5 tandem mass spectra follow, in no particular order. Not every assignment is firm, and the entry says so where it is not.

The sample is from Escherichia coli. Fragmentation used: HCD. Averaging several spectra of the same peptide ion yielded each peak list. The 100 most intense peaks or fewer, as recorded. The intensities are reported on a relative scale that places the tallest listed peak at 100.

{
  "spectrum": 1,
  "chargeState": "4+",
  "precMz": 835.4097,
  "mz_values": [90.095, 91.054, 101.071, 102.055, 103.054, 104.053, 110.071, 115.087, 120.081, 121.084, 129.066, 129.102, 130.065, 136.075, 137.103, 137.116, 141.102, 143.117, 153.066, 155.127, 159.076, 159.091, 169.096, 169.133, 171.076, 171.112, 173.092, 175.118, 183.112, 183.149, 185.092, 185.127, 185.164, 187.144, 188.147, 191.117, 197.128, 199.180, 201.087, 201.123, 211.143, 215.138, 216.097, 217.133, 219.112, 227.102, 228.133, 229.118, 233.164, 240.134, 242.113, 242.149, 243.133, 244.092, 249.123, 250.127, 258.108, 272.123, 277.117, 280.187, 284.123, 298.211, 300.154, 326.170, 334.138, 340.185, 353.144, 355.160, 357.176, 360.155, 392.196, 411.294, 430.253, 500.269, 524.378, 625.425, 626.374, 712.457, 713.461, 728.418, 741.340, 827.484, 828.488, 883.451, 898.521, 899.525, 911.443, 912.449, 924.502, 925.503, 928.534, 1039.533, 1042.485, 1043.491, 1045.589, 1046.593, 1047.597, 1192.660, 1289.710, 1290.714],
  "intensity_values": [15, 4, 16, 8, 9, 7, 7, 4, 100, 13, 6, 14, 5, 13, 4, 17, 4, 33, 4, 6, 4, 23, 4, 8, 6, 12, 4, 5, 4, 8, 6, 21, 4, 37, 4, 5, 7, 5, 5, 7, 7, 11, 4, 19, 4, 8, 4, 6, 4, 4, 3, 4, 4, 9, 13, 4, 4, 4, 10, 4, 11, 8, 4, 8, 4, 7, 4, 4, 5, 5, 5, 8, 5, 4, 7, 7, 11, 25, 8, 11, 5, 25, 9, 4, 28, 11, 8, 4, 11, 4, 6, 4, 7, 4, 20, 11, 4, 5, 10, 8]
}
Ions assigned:
m/z 217.133: y1 +R[+42.0106]
m/z 430.253: y7(2+)
m/z 171.112: b2 +GI
m/z 143.117: a2
m/z 284.123: int. PDA
m/z 326.170: int. IDP
m/z 334.138: int. FAD
m/z 357.176: int. INE
m/z 360.155: int. DPF
m/z 392.196: int. PFF
m/z 102.055: Imm-E
m/z 104.053: Imm-M
m/z 120.081: Imm-F
m/z 121.084: Imm-F isotope
Ranked matches:
#1 GINES[+42.0106]DMVLM[+15.9949]PDASTAVIDPFFADSTLIIR[+42.0106] (30%)
#2 GINES[+42.0106]DM[+15.9949]VLMPDASTAVIDPFFADSTLIIR[+42.0106] (30%)
The site of the modification is ambiguous.

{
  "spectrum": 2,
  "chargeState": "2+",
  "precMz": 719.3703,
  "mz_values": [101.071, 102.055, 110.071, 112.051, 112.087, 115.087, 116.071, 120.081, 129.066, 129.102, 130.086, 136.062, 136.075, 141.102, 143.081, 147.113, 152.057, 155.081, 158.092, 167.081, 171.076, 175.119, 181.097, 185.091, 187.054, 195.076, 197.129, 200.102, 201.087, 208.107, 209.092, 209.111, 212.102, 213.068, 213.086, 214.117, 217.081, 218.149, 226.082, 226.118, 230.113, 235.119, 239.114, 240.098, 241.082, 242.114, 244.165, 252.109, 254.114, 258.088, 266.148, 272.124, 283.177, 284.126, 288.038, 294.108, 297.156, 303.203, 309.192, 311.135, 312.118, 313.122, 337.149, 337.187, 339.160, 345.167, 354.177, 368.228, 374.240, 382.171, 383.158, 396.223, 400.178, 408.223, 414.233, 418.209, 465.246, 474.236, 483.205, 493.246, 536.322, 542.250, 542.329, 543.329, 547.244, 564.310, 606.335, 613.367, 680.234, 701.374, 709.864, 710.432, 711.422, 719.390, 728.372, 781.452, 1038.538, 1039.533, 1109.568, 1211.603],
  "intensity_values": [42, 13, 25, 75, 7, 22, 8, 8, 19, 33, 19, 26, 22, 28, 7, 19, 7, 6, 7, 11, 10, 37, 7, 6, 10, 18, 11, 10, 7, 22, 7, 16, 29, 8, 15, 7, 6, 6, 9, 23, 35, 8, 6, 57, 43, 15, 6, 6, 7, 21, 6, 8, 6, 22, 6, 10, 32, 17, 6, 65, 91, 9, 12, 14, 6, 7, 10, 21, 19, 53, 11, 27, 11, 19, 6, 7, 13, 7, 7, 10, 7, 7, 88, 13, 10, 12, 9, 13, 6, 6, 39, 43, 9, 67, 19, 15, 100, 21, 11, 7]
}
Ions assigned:
m/z 147.113: y1 +K
m/z 303.203: y3 +GV
m/z 374.240: y4 +A
m/z 542.329: y6 +PA
m/z 613.367: y7 +A
m/z 1038.538: y12
m/z 400.178: b4
m/z 129.102: y1-18
m/z 130.086: y1-17
m/z 240.098: b2-18
m/z 241.082: b2-17
m/z 311.135: b3-18
m/z 312.118: b3-17
m/z 382.171: b4-18
m/z 383.158: b4-17
m/z 101.071: a1
m/z 230.113: a2
m/z 200.102: int. AAG
m/z 214.117: int. AAA
m/z 254.114: int. EAA-18
m/z 272.124: int. EAA
m/z 284.126: int. S[+27.9949]AP
m/z 297.156: int. PAAG
m/z 396.223: int. PAAGV
m/z 102.055: Imm-E
m/z 313.122: b3-17 isotope
m/z 543.329: y6 isotope
m/z 1039.533: y12 isotope
Ranked matches:
#1 QEAAPAAAS[+27.9949]APAAGVK (99%)

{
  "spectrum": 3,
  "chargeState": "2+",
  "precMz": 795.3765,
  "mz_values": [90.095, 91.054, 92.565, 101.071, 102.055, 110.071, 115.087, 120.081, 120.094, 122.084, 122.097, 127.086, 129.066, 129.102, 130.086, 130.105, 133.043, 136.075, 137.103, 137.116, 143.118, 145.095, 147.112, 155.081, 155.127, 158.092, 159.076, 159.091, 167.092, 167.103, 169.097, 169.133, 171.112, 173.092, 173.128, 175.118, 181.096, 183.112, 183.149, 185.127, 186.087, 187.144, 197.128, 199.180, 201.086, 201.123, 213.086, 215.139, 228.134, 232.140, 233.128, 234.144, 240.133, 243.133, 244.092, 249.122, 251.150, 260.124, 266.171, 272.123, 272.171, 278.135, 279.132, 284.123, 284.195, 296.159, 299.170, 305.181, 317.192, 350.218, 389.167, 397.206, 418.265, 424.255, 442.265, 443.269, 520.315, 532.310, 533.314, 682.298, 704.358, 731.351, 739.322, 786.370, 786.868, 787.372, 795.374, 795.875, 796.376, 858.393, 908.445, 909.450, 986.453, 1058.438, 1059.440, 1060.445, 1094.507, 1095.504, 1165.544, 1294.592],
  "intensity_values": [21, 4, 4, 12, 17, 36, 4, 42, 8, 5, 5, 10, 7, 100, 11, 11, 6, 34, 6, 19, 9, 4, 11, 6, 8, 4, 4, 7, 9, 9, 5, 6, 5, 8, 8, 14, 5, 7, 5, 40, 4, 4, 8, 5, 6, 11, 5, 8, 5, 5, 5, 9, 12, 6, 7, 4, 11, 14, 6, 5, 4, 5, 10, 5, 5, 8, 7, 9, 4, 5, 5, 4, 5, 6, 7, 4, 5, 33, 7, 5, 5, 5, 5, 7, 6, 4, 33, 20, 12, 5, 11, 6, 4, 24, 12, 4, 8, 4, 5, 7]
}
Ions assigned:
m/z 185.127: y1 +R[+10.0083]
m/z 284.195: y2 +V
m/z 532.310: y4 +FT
m/z 704.358: y6 +GD
m/z 908.445: y8 +GF
m/z 1094.507: y10 +GE
m/z 1165.544: y11 +A
m/z 1294.592: y12 +E
m/z 296.159: b2 +ER[+10.0083]
m/z 682.298: b6
m/z 739.322: b7 +G
m/z 1058.438: b10 +FGD
m/z 279.132: b2-17
m/z 102.055: a1
m/z 397.206: a3
m/z 786.370: prec-18(2+)
m/z 795.374: prec(2+)
m/z 244.092: int. GEG
m/z 120.081: Imm-F
m/z 533.314: y4 isotope
m/z 786.868: prec-18(2+) isotope
m/z 787.372: prec-18(2+) 2nd isotope
m/z 795.875: prec(2+) isotope
m/z 796.376: prec(2+) 2nd isotope
m/z 909.450: y8 isotope
m/z 1059.440: b10 isotope
m/z 1060.445: b10 2nd isotope
m/z 1095.504: y10 isotope
Ranked matches:
#1 ER[+10.0083]EAGEGFGDFTVR[+10.0083] (99%)

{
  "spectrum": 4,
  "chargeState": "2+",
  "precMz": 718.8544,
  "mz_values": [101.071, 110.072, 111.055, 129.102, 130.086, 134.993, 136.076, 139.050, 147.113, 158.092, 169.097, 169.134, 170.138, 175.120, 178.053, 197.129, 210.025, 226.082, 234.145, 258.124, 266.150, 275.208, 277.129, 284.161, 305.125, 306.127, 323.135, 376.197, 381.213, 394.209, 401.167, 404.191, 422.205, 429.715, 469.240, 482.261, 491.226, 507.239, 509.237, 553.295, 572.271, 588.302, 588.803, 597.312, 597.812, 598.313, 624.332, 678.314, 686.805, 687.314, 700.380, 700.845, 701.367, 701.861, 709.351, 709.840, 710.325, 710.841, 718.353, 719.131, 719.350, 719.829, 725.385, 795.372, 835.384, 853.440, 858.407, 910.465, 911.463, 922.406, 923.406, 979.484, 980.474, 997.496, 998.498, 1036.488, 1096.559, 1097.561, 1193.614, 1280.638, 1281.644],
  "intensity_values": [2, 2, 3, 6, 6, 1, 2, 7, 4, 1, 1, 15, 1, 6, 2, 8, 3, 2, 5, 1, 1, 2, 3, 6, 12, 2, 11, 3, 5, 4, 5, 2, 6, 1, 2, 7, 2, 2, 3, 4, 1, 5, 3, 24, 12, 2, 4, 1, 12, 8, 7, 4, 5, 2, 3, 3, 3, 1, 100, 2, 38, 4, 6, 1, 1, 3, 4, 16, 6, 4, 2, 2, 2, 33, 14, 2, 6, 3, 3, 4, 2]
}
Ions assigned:
m/z 147.113: y1 +K
m/z 234.145: y2 +S
m/z 381.213: y3 +F
m/z 482.261: y4 +T
m/z 553.295: y5 +A
m/z 624.332: y6 +A
m/z 725.385: y7 +T
m/z 853.440: y8 +Q
m/z 910.465: y9 +G
m/z 997.496: y10 +S
m/z 1096.559: y11 +V
m/z 1193.614: y12 +P
m/z 597.312: y12(2+)
m/z 1280.638: y13 +S
m/z 129.102: y1-18
m/z 130.086: y1-17
m/z 979.484: y10-18
m/z 980.474: y10-17
m/z 588.302: y12-18(2+)
m/z 139.050: b2-18
m/z 226.082: b3-18
m/z 323.135: b4-18
m/z 422.205: b5-18
m/z 509.237: b6-18
m/z 795.372: b9-18
m/z 709.840: prec-18(2+)
m/z 169.134: int. PV-28
m/z 197.129: int. PV
m/z 266.150: int. SPV-18
m/z 284.161: int. SPV
m/z 469.240: int. PVSGQ
m/z 101.071: Imm-Q
m/z 170.138: int. PV-28 isotope
m/z 588.803: y12-18(2+) isotope
m/z 597.812: y12(2+) isotope
m/z 598.313: y12(2+) 2nd isotope
m/z 911.463: y9 isotope
m/z 998.498: y10 isotope
m/z 1097.561: y11 isotope
m/z 1281.644: y13 isotope
Ranked matches:
#1 [+42.0106]-GGSPVSGQTAATFSK (99%)

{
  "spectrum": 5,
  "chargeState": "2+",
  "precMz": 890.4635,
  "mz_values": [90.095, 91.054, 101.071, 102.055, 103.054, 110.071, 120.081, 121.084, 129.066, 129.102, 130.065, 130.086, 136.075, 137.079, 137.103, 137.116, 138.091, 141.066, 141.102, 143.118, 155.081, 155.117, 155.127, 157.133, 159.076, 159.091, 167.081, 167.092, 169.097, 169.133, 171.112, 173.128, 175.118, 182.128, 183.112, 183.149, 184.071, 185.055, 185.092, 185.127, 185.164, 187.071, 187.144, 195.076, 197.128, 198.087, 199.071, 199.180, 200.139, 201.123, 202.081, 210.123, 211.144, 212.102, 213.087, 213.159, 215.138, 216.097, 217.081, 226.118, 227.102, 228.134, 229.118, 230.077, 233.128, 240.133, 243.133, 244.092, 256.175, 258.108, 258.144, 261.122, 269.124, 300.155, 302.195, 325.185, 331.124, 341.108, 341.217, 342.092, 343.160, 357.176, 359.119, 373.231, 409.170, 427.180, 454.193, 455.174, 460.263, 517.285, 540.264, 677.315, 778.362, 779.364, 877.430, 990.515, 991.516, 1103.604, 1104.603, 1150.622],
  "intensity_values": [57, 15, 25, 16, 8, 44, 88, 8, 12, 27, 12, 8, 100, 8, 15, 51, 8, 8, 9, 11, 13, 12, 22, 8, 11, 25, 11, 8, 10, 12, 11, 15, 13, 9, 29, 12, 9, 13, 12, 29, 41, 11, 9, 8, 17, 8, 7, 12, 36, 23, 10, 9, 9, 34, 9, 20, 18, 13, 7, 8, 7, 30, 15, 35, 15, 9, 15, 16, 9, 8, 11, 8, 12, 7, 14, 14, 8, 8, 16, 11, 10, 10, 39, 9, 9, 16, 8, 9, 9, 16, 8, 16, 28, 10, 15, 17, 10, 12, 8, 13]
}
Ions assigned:
m/z 213.159: b2 +VL
m/z 130.086: y1-18
m/z 427.180: y8-17(2+)
m/z 540.264: y10-17(2+)
m/z 185.164: a2
m/z 102.055: Imm-E
m/z 120.081: Imm-F
m/z 121.084: Imm-F isotope
Ranked matches:
#1 VLNN[+0.9840]EIILVTC[+57.0215]GSAFK[+0.9840] (30%)
#2 VLN[+0.9840]NEIILVTC[+57.0215]GSAFK[+0.9840] (30%)
The site of the modification is ambiguous.